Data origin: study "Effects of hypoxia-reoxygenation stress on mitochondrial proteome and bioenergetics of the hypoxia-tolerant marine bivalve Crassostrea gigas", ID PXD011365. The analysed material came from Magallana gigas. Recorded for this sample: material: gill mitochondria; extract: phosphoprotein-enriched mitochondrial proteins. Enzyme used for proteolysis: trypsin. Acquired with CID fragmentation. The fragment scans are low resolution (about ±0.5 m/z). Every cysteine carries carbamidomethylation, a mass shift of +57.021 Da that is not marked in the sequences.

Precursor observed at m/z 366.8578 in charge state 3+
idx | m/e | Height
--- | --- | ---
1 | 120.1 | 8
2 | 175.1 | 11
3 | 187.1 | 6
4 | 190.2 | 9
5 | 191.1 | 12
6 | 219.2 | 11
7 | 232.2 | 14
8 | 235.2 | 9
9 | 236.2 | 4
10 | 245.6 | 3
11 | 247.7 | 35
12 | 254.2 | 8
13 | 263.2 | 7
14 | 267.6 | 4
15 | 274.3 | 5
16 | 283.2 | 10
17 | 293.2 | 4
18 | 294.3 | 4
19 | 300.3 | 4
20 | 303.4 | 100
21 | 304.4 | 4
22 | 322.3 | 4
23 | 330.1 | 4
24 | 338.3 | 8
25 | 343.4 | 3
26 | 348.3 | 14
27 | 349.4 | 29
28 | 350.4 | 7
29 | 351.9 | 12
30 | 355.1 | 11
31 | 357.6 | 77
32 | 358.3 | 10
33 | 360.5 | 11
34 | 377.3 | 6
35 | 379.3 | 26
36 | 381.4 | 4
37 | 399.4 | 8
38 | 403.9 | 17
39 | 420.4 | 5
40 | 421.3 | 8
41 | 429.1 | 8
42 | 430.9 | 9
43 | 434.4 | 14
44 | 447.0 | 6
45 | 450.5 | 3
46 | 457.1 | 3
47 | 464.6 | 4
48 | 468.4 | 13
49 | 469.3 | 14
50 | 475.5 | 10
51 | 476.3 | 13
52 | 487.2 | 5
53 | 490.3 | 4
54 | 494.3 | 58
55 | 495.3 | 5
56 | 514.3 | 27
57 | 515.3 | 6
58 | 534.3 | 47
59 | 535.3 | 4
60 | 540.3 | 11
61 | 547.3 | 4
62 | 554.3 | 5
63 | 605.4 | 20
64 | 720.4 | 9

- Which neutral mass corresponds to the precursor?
  Applying (m/z − 1.00728) × 3 yields 1097.552 Da.

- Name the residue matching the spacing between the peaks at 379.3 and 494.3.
  Subtraction gives 115.0, which matches the residue mass of aspartate (D) (115.0).

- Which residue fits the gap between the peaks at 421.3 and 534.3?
  Measured gap 113.0 versus residue mass 113.1: a match to leucine or isoleucine (L/I).

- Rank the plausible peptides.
  KYELADFGR (99%)

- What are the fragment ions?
  Imm-F (120.1); y1 (175.1); y3^2+ (190.2); y2 (232.2); y4^2+ (247.7); b4^2+ (267.6); y5^2+ (283.2); b5^2+ (303.4); b6-H2O^2+ (351.9); y3 (379.3); b3 (421.3); b7^2+ (434.4); y4-H2O (476.3); y4 (494.3); y4 isotope (495.3); b4 (534.3); b4 isotope (535.3); y5-H2O (547.3); b5 (605.4); b6 (720.4)

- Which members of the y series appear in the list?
  y1, y2, y3, y4 and y5.

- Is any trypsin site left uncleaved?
  Count: 1. Location: after K1.

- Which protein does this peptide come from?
  Ig-like domain-containing protein (A0A8W8N426), residues 276 to 284; it is shared, with other genes numbering 2.

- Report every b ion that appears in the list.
  b3, b4, b5, b6 and b7.